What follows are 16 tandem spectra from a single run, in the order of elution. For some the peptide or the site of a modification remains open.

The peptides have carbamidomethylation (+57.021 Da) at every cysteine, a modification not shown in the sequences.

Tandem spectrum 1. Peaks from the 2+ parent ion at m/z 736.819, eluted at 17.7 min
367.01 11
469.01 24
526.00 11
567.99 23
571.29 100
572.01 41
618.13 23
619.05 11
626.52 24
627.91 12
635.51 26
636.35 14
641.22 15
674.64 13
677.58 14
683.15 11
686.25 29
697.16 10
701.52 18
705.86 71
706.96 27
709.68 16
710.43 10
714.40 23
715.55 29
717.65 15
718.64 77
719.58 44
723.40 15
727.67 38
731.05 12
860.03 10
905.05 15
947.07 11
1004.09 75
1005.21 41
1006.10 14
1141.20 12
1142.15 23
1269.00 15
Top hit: TTEHGSEYGSGYGK
Assignment confidence: 99%
PTMs: none
Observed mass: 1471.623 Da
Order not shown by the fragments: T2-E3, G9-G11, Y12-K14
Identified fragments: {"y3": 367.01, "y6": 567.99, "y7": 731.05, "y8": 860.03, "y9": 947.07, "y10": 1004.09, "y11": 1141.20, "y11^2+": 571.29, "y13^2+": 686.25, "b4": 469.01, "b5": 526.00, "b8": 905.05, "y12^2+ or b12^2+": 635.51, "prec-H2O^2+": 727.67, "y10 iso1": 1005.21}

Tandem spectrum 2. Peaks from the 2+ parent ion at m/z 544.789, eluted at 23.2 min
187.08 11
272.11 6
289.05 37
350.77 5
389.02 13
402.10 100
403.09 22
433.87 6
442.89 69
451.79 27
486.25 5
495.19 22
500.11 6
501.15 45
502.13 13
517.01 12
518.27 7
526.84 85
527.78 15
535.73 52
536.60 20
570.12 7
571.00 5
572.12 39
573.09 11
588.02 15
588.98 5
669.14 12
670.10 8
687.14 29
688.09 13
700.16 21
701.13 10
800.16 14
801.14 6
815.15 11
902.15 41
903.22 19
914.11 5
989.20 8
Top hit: VSSDQAVINR
Assignment confidence: 99%
PTMs: none
Observed mass: 1087.563 Da
Order not shown by the fragments: N9-R10
Identified fragments: {"y2": 289.05, "y3": 402.10, "y4": 501.15, "y5": 572.12, "y6": 700.16, "y6^2+": 350.77, "y7": 815.15, "y8": 902.15, "y8^2+": 451.79, "y9": 989.20, "y9^2+": 495.19, "b2": 187.08, "b4": 389.02, "b5": 517.01, "b6": 588.02, "b7": 687.14, "b8": 800.16, "y9-H2O^2+": 486.25, "b5-NH3": 500.11, "b6-H2O": 570.12, "b7-H2O": 669.14, "prec-H2O^2+": 535.73, "y3 iso1": 403.09, "y4 iso1": 502.13, "y5 iso1": 573.09, "b6 iso1": 588.98, "b7 iso1": 688.09, "y6 iso1": 701.13, "b8 iso1": 801.14, "y8 iso1": 903.22}

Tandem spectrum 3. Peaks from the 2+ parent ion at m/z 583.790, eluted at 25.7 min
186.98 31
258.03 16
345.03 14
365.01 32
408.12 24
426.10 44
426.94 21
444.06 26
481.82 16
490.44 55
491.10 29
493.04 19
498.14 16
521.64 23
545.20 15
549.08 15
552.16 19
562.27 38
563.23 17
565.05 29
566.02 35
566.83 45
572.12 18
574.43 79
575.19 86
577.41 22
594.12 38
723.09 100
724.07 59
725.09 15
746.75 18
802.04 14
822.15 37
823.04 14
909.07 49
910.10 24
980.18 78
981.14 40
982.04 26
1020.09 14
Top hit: SVASVETQSMK
Assignment confidence: 99%
PTMs: none
Observed mass: 1165.565 Da
Order not shown by the fragments: S1-V2, S9-M10
Identified fragments: {"y3": 365.01, "y4": 493.04, "y5": 594.12, "y6": 723.09, "y7": 822.15, "y8": 909.07, "y9": 980.18, "y9^2+": 490.44, "b2": 186.98, "b3": 258.03, "b4": 345.03, "b5": 444.06, "b8": 802.04, "b10": 1020.09, "b5-H2O": 426.10, "prec-H2O^2+": 574.43, "y6 iso1": 724.07, "y7 iso1": 823.04, "y8 iso1": 910.10, "y9 iso1": 981.14}

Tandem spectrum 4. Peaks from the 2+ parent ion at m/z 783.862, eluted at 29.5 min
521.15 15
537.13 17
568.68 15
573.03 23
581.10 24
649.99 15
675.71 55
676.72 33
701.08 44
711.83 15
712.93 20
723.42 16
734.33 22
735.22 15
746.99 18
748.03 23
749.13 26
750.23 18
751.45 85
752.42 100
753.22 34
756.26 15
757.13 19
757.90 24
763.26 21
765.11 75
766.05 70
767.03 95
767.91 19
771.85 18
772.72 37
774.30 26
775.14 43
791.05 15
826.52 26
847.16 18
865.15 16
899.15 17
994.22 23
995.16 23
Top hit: SEVGSLEQSESAESK
Assignment confidence: 90%
PTMs: none
Observed mass: 1565.709 Da
Order not shown by the fragments: S1-E2, V3-E10, S11-K15
Identified fragments: {"y5": 521.15, "y13^2+": 675.71, "prec-H2O^2+": 775.14}

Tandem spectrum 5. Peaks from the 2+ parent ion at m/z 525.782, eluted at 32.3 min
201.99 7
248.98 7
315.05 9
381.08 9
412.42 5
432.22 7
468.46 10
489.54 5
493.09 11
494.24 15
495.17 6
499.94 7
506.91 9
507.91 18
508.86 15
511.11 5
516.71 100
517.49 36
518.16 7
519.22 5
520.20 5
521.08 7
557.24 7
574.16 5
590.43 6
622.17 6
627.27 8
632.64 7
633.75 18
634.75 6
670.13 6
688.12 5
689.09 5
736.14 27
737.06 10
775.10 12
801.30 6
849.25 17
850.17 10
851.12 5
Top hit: NSLNQLYAK
Assignment confidence: 99%
PTMs: none
Observed mass: 1049.549 Da
Order not shown by the fragments: N1-S2, Y7-K9
Identified fragments: {"y3": 381.08, "y4": 494.24, "y5": 622.17, "y7": 849.25, "b2": 201.99, "b3": 315.05, "b5": 557.24, "b6": 670.13, "prec-H2O^2+": 516.71, "y4 iso1": 495.17, "y7 iso1": 850.17}

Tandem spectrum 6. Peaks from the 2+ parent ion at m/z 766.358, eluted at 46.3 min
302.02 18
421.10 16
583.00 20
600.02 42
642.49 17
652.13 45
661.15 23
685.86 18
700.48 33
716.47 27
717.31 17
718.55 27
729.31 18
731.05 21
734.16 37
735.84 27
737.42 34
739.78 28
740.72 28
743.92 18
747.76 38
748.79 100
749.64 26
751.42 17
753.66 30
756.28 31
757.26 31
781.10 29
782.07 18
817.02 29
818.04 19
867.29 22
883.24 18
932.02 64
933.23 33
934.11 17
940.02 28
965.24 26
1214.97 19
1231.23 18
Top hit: WANNNPWGYQGKP
Assignment confidence: 90%
PTMs: none
Observed mass: 1530.701 Da
Order not shown by the fragments: W1-N5, P6-W7, Y9-Q10, G11-P13
Identified fragments: {"y8": 932.02, "b5": 600.02, "b7": 883.24, "b8": 940.02, "b10": 1231.23, "b5-NH3": 583.00, "prec-H2O^2+": 757.26}

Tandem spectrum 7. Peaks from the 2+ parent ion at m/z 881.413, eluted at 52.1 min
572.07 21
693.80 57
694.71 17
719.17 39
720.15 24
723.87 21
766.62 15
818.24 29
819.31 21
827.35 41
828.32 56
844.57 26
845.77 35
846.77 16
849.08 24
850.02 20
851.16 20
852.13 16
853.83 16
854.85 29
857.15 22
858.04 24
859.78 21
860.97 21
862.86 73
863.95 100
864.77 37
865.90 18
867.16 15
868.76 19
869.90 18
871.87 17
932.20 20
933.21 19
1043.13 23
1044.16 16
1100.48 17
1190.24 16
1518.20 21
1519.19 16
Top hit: AEEEEGGELVFGGVDPK
Assignment confidence: 90%
PTMs: none
Observed mass: 1760.811 Da
Order not shown by the fragments: E2-L9, G12-K17
Identified fragments: {"y6": 572.07, "y7": 719.17, "y8": 818.24, "y16^2+": 845.77, "b10": 1043.13, "b11": 1190.24, "y7 iso1": 720.15, "b10 iso1": 1044.16}

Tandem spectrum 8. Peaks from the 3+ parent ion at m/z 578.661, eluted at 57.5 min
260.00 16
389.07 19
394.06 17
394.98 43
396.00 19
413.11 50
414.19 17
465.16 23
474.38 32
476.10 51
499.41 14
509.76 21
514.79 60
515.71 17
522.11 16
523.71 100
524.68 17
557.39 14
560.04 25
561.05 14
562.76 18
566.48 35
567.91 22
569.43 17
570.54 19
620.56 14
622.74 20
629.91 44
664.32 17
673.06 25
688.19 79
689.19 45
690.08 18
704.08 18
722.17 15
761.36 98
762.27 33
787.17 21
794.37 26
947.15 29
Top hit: VLDKEGTGFVLVSELK
Assignment confidence: 99%
PTMs: none
Observed mass: 1732.961 Da
Order not shown by the fragments: V1-L2, K4-F9, L11-V12
Identified fragments: {"y2": 260.00, "y3": 389.07, "y4": 476.10, "y6": 688.19, "y7": 787.17, "y7^2+": 394.06, "y13^2+": 704.08, "y14^2+": 761.36, "b9": 947.15, "b9^2+": 474.38, "b10^2+": 523.71, "b12^2+": 629.91, "b13^2+": 673.06, "b15^2+": 794.37, "b9-H2O^2+": 465.16, "b10-H2O^2+": 514.79, "b13-H2O^2+": 664.32, "y6 iso1": 689.19}

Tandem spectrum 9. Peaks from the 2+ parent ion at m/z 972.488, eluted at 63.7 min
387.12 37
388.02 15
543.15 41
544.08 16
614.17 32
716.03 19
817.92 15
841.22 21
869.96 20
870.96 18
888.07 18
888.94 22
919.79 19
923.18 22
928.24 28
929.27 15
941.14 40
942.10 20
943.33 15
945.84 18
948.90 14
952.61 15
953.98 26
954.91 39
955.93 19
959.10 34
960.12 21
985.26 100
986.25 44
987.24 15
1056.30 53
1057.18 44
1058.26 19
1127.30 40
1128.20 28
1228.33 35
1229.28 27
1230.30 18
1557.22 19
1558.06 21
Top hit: ADGDEEVTAAGSNIAGVVLR
Assignment confidence: 90%
PTMs: none
Observed mass: 1942.961 Da
Order not shown by the fragments: A1-V7, N13-I14, G16-V17, V18-R20
Identified fragments: {"y3": 387.12, "y5": 543.15, "y6": 614.17, "y8": 841.22, "y9": 928.24, "y10": 985.26, "y11": 1056.30, "y12": 1127.30, "y13": 1228.33, "b7": 716.03, "b9": 888.07, "b10": 959.10, "b10-H2O": 941.14, "y5 iso1": 544.08, "y9 iso1": 929.27, "b10-H2O iso1": 942.10, "b10 iso1": 960.12, "y10 iso1": 986.25, "y11 iso1": 1057.18, "y12 iso1": 1128.20, "y13 iso1": 1229.28}

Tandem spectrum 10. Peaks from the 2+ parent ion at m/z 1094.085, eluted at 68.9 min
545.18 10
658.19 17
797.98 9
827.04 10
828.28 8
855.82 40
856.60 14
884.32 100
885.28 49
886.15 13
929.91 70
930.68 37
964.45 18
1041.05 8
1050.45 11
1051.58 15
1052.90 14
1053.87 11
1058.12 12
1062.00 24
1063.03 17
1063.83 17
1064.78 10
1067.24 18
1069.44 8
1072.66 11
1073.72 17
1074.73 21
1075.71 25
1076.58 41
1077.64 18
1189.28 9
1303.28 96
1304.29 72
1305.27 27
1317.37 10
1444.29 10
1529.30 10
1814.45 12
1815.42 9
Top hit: FITDVGATINRDPEIGDLLK
Assignment confidence: 90%
PTMs: none
Observed mass: 2186.155 Da
Order not shown by the fragments: F1-D4, V5-D12, P13-E14, G16-D17, L18-K20
Identified fragments: {"y5": 545.18, "y6": 658.19, "y8": 884.32, "y16^2+": 855.82, "b12": 1303.28, "b14": 1529.30, "b17": 1814.45, "b18^2+ or y18^2+": 964.45, "y8 iso1": 885.28, "b12 iso1": 1304.29, "b17 iso1": 1815.42}

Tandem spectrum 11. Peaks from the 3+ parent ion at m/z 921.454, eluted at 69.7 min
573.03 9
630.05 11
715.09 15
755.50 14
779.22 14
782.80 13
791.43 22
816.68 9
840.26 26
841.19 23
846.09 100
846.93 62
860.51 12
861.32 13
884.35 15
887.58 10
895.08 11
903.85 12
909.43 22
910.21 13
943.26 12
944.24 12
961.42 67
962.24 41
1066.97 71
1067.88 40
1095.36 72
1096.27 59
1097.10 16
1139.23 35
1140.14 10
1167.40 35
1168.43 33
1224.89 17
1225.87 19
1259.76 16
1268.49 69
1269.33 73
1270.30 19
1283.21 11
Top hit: LISDGSGPNPGWYVNYVEVTTTGAHK
Assignment confidence: 90%
PTMs: none
Observed mass: 2761.340 Da
Order not shown by the fragments: D4-G5, P8-N9, P10-G11, Y13-Y16, E18-K26
Identified fragments: {"y9": 943.26, "y14^2+": 791.43, "y15^2+": 884.35, "y17^2+": 961.42, "y19^2+": 1066.97, "y20^2+": 1095.36, "y21^2+": 1139.23, "y23^2+": 1224.89, "y24^2+": 1268.49, "y24^3+": 846.09, "b16^2+": 861.32, "y24-H2O^2+": 1259.76, "y22^2+ or b22-H2O^2+": 1167.40}

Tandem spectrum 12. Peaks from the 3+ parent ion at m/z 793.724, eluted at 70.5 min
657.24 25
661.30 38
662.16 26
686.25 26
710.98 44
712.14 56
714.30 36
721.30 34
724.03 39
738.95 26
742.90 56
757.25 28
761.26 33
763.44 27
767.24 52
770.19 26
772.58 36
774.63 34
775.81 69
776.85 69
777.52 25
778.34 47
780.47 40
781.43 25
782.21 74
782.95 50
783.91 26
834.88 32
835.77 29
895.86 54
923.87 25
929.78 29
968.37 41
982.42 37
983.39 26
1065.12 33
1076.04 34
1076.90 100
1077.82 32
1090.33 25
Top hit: NLPATAQVAAQQGAYLADCFNR
Assignment confidence: 90%
PTMs: only the fixed ones
Observed mass: 2378.150 Da
Order not shown by the fragments: N1-L2, P3-A9, A10-A14, D18-R22
Identified fragments: {"y5": 710.98, "y6": 782.21, "y13^2+": 757.25, "y20^2+": 1076.90, "b14^2+": 661.30, "b15^2+": 742.90, "b17^2+": 834.88}

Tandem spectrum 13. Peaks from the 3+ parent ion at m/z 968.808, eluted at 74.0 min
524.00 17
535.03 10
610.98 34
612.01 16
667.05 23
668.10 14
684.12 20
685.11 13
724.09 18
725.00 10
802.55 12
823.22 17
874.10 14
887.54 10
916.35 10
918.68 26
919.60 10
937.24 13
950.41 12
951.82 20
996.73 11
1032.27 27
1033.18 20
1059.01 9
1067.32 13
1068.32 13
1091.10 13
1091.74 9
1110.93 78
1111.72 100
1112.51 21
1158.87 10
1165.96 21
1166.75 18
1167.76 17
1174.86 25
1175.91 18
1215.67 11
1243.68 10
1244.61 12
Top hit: WGVNVQPYSGSPANFAAYTAVLSPHDR
Assignment confidence: 90%
PTMs: none
Observed mass: 2903.402 Da
Order not shown by the fragments: W1-V5, P7-S9, G10-F15, Y18-A20, P24-R27
Identified fragments: {"y4": 524.00, "y5": 610.98, "y6": 724.09, "y7": 823.22, "y18^2+": 937.24, "y21^2+": 1110.93, "y22^2+": 1174.86, "b6": 684.12, "b15^2+": 802.55, "b17^2+": 874.10, "b21^2+": 1091.10, "b6-NH3": 667.05, "y5 iso1": 612.01, "y6 iso1": 725.00}

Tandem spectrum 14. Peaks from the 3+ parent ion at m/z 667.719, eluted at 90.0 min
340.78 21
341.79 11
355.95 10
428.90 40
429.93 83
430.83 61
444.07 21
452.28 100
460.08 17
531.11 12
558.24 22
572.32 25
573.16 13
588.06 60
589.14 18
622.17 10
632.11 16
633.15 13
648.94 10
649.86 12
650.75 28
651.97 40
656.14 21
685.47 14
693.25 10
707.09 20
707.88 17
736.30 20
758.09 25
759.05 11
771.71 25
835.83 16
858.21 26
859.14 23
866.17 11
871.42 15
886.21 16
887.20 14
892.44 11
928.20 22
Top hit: LFASNILVSGLQGLGAEIAK
Assignment confidence: 90%
PTMs: none
Observed mass: 2000.135 Da
Order not shown by the fragments: L1-V8, S9-L11, E17-I18, A19-K20
Identified fragments: {"y4": 460.08, "y5": 531.11, "y6": 588.06, "y8": 758.09, "y9": 886.21, "y12^2+": 572.32, "b8": 858.21, "b11^2+": 558.24, "b13^2+": 650.75, "b14^2+": 707.09, "b16^2+": 771.71, "b18^2+": 892.44, "b12^2+ or y13^2+": 622.17, "b17^2+ or y17^2+": 835.83, "y6 iso1": 589.14, "y8 iso1": 759.05}

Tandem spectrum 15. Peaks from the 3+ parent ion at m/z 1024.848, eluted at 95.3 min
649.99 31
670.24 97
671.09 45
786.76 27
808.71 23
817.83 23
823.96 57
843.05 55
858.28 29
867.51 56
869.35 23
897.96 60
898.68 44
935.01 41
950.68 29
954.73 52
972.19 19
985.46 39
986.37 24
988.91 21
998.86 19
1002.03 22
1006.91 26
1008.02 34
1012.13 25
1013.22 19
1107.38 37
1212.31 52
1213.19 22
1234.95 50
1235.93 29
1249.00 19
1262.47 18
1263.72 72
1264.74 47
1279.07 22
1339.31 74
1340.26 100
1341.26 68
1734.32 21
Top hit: GQDTFTPISSMLPTSAVPDPDNLELWLK
Assignment confidence: 60%
Observed mass: 3071.522 Da
Identified fragments: {"y16^2+": 897.96, "y17^2+": 954.73, "y20^2+": 1107.38, "y22^2+": 1212.31, "y23^2+": 1262.47, "b16^2+": 817.83, "b17^2+": 867.51, "b17-H2O^2+": 858.28, "b24-H2O^2+ or b24-NH3^2+": 1249.00}

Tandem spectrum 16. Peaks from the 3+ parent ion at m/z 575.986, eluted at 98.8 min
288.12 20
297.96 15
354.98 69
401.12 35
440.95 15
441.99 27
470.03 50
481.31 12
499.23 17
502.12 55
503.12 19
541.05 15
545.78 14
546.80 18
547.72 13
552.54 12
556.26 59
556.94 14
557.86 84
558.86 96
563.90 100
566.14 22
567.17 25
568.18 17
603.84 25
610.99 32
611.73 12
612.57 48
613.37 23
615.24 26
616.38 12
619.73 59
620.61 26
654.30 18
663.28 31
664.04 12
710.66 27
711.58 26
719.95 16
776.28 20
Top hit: ETSGLFEYALLTILR
Assignment confidence: 90%
PTMs: none
Observed mass: 1724.936 Da
Order not shown by the fragments: E1-L5, F6-L10
Identified fragments: {"y2": 288.12, "y3": 401.12, "y4": 502.12, "y5": 615.24, "y10^2+": 619.73, "b10^2+": 556.26, "b11^2+": 612.57, "b12^2+": 663.28, "b13^2+": 719.95, "b14^2+": 776.28, "b11-H2O^2+": 603.84, "b12-H2O^2+": 654.30, "y4 iso1": 503.12, "y5 iso1": 616.38}

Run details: Peptides were generated by digestion with trypsin. Precursor fragmentation: CID. The fragment scans are low resolution (about ±0.5 m/z).